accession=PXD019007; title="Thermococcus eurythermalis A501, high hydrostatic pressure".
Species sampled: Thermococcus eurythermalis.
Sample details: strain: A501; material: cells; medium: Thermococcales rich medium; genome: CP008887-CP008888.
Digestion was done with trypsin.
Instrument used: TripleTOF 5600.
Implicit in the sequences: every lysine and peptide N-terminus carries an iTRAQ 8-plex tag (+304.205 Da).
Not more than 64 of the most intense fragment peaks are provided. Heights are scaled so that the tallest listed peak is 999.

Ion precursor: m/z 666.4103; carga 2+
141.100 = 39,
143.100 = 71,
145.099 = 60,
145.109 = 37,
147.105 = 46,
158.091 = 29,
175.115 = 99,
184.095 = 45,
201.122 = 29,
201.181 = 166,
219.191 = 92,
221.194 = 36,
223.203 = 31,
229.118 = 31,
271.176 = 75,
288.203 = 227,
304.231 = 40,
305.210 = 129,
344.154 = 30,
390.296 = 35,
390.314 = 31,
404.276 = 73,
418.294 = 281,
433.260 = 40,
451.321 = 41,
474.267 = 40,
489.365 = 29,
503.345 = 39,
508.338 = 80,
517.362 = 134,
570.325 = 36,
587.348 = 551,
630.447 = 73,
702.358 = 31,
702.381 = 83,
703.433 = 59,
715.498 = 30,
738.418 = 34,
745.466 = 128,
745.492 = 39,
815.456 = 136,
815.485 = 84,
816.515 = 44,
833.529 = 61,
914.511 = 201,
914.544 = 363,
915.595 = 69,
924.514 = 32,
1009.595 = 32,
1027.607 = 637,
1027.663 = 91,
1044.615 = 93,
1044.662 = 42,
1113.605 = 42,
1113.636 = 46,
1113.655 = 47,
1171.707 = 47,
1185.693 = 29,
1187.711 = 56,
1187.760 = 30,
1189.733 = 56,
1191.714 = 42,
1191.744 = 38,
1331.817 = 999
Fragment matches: y1-NH3 = 158.09 | y1 = 175.12 | y2-NH3 = 271.18 | y2 = 288.20 | intact tag = 305.21 | a1 = 390.30 | b1 = 418.29 | y4 = 474.27 | a2 = 489.37 | b2 = 517.36 | y5-NH3 = 570.33 | y5 = 587.35 | b3 = 630.45 | y6 = 702.38 | b4 = 745.47 | y7 = 815.46 | y8 = 914.54 | b6 = 915.60 | b7 = 1044.62 | parent = 1331.82
Assignment: IVLDLGELR
Probability correct: 99%
Elemental formula: C53[13C]7H106N15[15N]O17 | Explained intensity: 55% | Bonds covered: 8 of 8 | Neutral mass: 1330.806 Da | Order taken from the database: none